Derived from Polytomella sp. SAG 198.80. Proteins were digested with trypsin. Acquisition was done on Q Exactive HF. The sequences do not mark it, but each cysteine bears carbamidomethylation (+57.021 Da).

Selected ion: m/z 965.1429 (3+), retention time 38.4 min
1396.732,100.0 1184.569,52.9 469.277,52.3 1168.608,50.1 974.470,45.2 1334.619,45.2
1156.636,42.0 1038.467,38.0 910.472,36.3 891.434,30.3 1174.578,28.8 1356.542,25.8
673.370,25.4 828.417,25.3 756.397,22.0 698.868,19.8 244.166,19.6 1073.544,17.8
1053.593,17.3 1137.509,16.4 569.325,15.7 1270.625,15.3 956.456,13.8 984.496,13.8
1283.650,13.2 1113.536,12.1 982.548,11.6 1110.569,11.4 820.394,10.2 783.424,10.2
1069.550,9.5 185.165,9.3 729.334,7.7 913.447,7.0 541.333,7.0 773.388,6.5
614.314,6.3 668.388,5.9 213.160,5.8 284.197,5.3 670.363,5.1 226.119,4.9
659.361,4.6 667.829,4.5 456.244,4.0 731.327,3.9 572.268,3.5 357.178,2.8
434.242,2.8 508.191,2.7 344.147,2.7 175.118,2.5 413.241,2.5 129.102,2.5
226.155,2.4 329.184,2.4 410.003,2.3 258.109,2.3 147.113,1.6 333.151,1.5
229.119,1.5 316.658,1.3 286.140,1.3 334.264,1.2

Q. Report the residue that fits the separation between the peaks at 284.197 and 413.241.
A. The match is glutamate (E): gap 129.044, residue mass 129.043.

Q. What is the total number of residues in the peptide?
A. It has 27 residues.

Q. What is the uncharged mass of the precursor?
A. The expression (m/z − 1.00728) × 3 evaluates to 2892.407 Da.

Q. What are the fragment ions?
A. 147.113 y1 +K, 244.166 y2 +P, 469.277 y4 +PQ, 673.370 y6 +GF, 820.394 y7 +M(+15.99), 891.434 y8 +A, 1038.467 y9 +M(+15.99), 1113.536 y20^2+, 213.160 b2 +VI, 284.197 b3 +A, 413.241 b4 +E, 569.325 b6 +GV, 668.388 b7 +V, 783.424 b8 +D, 982.548 b10 +KA, 1053.593 b11 +A, 1168.608 b12 +D, 1396.732 b14 +LD, 698.868 b14^2+, 828.417 b16^2+ +VC, 129.102 y1-18, 226.155 y2-18, 974.470 y9-64, 1073.544 y10-64, 1334.619 y12-64, 185.165 a2, 541.333 a6, 226.119 internal PQ, 229.119 internal DL, 258.109 internal AEG, 286.140 internal EGV, 344.147 internal DLD, 357.178 internal AEGV, 508.191 internal CTVM(+15.99)

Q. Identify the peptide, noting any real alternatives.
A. VIAEGVVDKAADLDVCTVM(+15.99)AM(+15.99)GFPQPK, 99%

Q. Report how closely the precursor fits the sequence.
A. The deviation from the calculated m/z of 965.1430 is -0.1 ppm.

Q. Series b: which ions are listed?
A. b2, b3, b4, b6, b7, b8, b10, b11, b12, b14 and b16.